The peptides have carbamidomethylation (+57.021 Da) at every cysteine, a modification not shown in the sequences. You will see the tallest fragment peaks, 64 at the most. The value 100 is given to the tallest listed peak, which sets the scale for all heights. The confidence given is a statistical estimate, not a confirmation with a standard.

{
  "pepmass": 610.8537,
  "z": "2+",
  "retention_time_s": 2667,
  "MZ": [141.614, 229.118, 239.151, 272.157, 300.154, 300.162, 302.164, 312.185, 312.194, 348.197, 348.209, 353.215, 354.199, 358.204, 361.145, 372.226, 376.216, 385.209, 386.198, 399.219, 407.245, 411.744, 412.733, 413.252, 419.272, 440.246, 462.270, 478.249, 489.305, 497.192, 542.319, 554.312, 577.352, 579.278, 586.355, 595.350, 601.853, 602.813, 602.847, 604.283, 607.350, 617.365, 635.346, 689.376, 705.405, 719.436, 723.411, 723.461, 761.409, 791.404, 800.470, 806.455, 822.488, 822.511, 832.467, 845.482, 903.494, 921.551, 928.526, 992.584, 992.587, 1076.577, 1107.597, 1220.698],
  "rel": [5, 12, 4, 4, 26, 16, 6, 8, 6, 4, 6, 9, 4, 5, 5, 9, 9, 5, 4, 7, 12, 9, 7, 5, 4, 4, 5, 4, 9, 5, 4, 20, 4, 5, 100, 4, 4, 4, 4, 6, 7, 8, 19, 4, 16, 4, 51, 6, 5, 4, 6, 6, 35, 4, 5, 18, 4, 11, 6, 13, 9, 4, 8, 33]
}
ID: LDAVVHPITQK (secure)
Mods: none; Chemical formula: C55H93N15O16; Precursor mass error: +0.3 ppm; Organism: Schizosaccharomyces pombe; Neutral mass: 1219.693 Da
Ions assigned:
586.355  y5
723.411  y6
822.488  y7
1220.698  precursor
300.154  b3
554.312  y10++
635.346  b6
845.482  b8
705.405  y6-H2O
229.118  b2
921.551  y8
992.587  y9
376.216  y3
411.744  y7++
489.305  y4
1107.597  y10
607.350  a6
399.219  b4
928.526  b9-H2O
312.194  int(PIT)
358.204  y3-H2O
385.209  int(DAVV)
440.246  int(PITQ)
601.853  precursor-H2O++
272.157  a3

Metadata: The sample was prepared from Schizosaccharomyces pombe 927. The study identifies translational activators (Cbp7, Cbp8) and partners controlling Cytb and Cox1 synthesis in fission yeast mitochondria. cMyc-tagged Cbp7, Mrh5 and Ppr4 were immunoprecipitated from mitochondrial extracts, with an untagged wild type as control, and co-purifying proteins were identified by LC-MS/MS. Recorded for this sample: material: mitochondria; extract: anti-cMyc immunoprecipitate. Digestion was done with trypsin. The data come from timsTOF Pro.